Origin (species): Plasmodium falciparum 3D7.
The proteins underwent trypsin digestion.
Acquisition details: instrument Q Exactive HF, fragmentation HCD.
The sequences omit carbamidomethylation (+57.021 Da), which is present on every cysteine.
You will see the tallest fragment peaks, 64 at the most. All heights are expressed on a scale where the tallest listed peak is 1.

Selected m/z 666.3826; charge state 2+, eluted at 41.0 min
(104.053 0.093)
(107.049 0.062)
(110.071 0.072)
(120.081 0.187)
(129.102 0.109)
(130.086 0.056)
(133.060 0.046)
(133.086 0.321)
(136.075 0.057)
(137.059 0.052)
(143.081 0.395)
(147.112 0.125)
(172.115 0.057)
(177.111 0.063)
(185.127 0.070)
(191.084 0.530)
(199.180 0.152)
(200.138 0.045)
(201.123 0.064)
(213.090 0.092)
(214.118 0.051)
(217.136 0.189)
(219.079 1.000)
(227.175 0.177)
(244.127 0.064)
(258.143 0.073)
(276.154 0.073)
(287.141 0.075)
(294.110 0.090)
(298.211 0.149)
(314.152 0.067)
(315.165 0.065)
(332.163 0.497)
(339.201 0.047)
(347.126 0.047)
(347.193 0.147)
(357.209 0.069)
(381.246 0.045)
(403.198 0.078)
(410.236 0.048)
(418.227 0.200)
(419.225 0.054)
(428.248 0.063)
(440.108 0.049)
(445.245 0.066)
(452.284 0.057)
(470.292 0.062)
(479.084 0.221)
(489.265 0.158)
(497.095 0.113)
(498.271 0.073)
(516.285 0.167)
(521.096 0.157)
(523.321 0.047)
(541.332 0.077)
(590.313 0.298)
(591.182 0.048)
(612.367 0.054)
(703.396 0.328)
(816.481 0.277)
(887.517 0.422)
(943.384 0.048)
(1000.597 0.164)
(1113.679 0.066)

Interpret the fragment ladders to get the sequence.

Precursor (2+) at m/z 666.3826: neutral mass 1330.751 Da.

y ladder from the C-terminus, baseline water + proton = 19.018:
y1 147.112: +128.094 = K
y2 276.154: +129.042 = E
y3 347.193: +71.039 = A
y4 418.227: +71.034 = A
y5 489.265: +71.038 = A
y6 590.313: +101.048 = T
y7 703.396: +113.083 = L/I
y8 816.481: +113.085 = L/I
y9 887.517: +71.036 = A
y10 1000.597: +113.080 = L/I
y11 1113.679: +113.082 = L/I
Last y ion to whole peptide (MH+): 218.08 = a gap that may be A + M(+15.99), or M + S (this step gives no order)

Reading the b ions from the N-terminus, with a proton (1.007) as the start:
b2 219.079: +218.072 = a gap that may be A + M(+15.99), or M + S (this step gives no order)
b3 332.163: +113.084 = L/I
b4 445.245: +113.082 = L/I
b5 516.285: +71.040 = A

Putting the steps together: [218.072 Da]LLALLTAAAEK. This is not a full sequence. Any L could be I.

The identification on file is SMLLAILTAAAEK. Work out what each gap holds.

The gap of 218.072 is SM, calculated 218.073.
The whole peptide comes to 1330.753 Da, against 1330.751 measured.

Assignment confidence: very high, 99%
Matched peaks: {"104.053": "imm(M)", "129.102": "y1-H2O", "130.086": "y1-NH3", "143.081": "internal AA", "147.112": "y1", "185.127": "internal LA", "191.084": "a2", "199.180": "internal LL-CO", "214.118": "internal AAA", "219.079": "b2", "227.175": "internal LL", "244.127": "internal TAA", "258.143": "y2-H2O", "276.154": "y2", "298.211": "internal LLA", "314.152": "b3-H2O", "315.165": "internal TAAA", "332.163": "b3", "347.193": "y3", "357.209": "internal LTAA", "418.227": "y4", "445.245": "b4", "489.265": "y5", "498.271": "b5-H2O", "516.285": "b5", "590.313": "y6", "703.396": "y7", "816.481": "y8", "887.517": "y9", "1000.597": "y10", "1113.679": "y11"}